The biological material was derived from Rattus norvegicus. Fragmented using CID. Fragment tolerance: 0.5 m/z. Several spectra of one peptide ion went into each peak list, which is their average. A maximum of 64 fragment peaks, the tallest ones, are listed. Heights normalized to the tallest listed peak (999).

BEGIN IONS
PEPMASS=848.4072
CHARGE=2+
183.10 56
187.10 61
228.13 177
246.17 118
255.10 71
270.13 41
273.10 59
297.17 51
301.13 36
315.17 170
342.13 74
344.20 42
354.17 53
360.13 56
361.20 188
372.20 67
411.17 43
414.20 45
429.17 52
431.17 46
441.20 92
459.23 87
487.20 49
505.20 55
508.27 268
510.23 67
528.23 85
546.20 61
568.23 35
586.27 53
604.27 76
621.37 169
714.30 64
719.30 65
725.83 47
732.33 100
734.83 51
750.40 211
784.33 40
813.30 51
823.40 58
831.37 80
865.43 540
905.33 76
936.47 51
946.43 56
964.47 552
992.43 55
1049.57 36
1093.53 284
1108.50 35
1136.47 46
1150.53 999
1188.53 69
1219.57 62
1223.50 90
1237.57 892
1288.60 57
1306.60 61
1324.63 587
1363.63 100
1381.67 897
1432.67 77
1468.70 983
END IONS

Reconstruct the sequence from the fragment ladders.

Precursor: m/z 848.4072; charge: 2+; neutral mass: 1694.800 Da.

y series, read from the C-terminus, beginning at water plus a proton (19.018):
y2 246.17: +227.15 = possibly A + R, or K/Q + V, or L/I + N
y3 361.20: +115.03 = D
y4 508.27: +147.07 = F
y5 621.37: +113.10 = L/I
y6 750.40: +129.03 = E
y7 865.43: +115.03 = D
y8 964.47: +99.04 = V
y9 1093.53: +129.06 = E
y10 1150.53: +57.00 = G
y11 1237.57: +87.04 = S
y12 1324.63: +87.06 = S
y13 1381.67: +57.04 = G
y14 1468.70: +87.03 = S
Step from the final y ion to the whole peptide (MH+): 227.11 = possibly A + R, or K/Q + V, or L/I + N

Beginning at a proton (1.007), read the b ions from the N-terminus:
b(n) 228.13: +227.12 = possibly A + R, or K/Q + V, or L/I + N
b(n) 315.17: +87.04 = S
b(n) 372.20: +57.03 = G
b(n) 459.23: +87.03 = S
b(n) 546.20: +86.97 = S
b(n) 732.33: +186.13 = possibly W, or A + D, or E + G, or S + V
b(n) 831.37: +99.04 = V
b(n) 946.43: +115.06 = D
b(n) 1188.53: +242.10 = possibly E + L/I, or K/Q + N

Sequence with mass gaps: <gap 227.12>SGSSGEVDELFD<gap 227.15>. Read L as L or I.

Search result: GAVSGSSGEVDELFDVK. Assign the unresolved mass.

Gap 227.12 -> GAV (227.127)
Gap 227.15 -> VK (227.163)
Peptide mass: 1694.800 Da (calculated).

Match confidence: near certain
Annotation: 246.17 is y(2), 361.20 is y(3), 508.27 is y(4), 621.37 is y(5), 750.40 is y(6), 865.43 is y(7), 964.47 is y(8), 1093.53 is y(9), 1150.53 is y(10), 1237.57 is y(11), 1324.63 is y(12), 1381.67 is y(13), 1468.70 is y(14), 734.83 is y(14)++, 784.33 is y(15)++, 228.13 is b(3), 315.17 is b(4), 372.20 is b(5), 459.23 is b(6), 546.20 is b(7), 732.33 is b(9), 831.37 is b(10), 946.43 is b(11), 1188.53 is b(13), 604.27 is y(5)-NH3, 1219.57 is y(11)-H2O, 1306.60 is y(12)-H2O, 1363.63 is y(13)-H2O, 297.17 is b(4)-H2O, 354.17 is b(5)-H2O, 441.20 is b(6)-H2O, 528.23 is b(7)-H2O, 714.30 is b(9)-H2O, 813.30 is b(10)-H2O, 1432.67 is b(15)-H2O, 431.17 is a(6)